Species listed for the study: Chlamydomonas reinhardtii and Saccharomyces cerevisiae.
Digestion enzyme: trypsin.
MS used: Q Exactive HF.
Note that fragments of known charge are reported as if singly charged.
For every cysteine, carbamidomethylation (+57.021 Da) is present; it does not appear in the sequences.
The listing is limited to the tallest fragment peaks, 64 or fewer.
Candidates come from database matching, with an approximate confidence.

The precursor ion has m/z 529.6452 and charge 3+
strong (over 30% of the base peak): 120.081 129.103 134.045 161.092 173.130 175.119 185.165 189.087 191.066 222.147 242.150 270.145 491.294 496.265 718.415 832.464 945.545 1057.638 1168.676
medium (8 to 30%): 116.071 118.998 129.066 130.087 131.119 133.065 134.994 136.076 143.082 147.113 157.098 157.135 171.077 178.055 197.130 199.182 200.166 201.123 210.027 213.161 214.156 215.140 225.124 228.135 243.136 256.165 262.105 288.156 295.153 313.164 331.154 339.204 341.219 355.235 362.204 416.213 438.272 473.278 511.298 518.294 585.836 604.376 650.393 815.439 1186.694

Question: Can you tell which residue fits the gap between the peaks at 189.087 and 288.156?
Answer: Gap of 99.069 observed, consistent with residue mass 99.068 for valine (V).

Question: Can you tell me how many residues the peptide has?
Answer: The peptide has 14 residues.

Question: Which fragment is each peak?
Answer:
y(1) +R	175.119
y(4) +STK	491.294
y(5) +I	604.376
y(6) +N	718.415
y(7) +N	832.464
y(8) +L	945.545
y(8)++	473.278
y(10) +QL	1186.694
y(11)++ +I	650.393
b(2) +ST	189.087
b(3) +V	288.156
y(7)-NH3	815.439
y(10)-H2O	1168.676
b(2)-H2O	171.077
b(3)-H2O	270.145
a(2)	161.092
internal-VIQ	341.219
internal-IQL	355.235
internal-NIST	416.213

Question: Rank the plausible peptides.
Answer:
1) STVIQLLNNISTKR 99%

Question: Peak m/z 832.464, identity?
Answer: The peak at m/z 832.464 comes from y(7), that is, the last 7 residues (NNISTKR), charge 1+.

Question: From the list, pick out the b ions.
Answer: b2 and b3.

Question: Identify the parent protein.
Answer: Protein ARG5,6, mitochondrial (ARG5,6, Q01217, Saccharomyces cerevisiae), residues 69 to 82.

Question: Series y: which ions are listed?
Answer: y1, y4, y5, y6, y7, y8, y10 and y11.